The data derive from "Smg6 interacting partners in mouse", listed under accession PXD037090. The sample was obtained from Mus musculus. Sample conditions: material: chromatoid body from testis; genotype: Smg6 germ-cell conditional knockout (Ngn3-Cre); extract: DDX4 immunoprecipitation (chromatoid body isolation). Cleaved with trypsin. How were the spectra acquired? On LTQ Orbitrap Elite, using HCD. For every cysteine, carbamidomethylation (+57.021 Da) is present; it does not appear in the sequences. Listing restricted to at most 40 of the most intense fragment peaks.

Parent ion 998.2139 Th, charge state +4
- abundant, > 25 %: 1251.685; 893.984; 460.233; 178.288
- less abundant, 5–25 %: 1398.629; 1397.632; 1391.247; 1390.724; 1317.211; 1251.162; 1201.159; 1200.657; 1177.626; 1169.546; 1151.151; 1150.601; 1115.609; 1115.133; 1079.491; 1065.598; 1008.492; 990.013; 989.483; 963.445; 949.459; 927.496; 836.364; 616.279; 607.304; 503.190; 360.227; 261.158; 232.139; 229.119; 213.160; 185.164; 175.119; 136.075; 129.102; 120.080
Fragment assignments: 175.119 y1; 232.139 y2; 460.233 y4; 607.304 y5; 836.364 y7; 949.459 y8; 1169.546 y10; 1397.632 y13; 503.190 b5; 616.279 b6; 963.445 b9; 120.080 Imm-F; 136.075 Imm-Y; 1398.629 y13 13C
Assignment: DCAGVILYAAECATQVALDGIQCLGGNGYINDFPMGR (90%)
Mods: only the fixed ones | Formula: C170H265N47O56S4 | Protein match: Isovaleryl-CoA dehydrogenase, mitochondrial (Ivd, Q9JHI5) | Residues: 357-393 | Observed mass: 3988.826 Da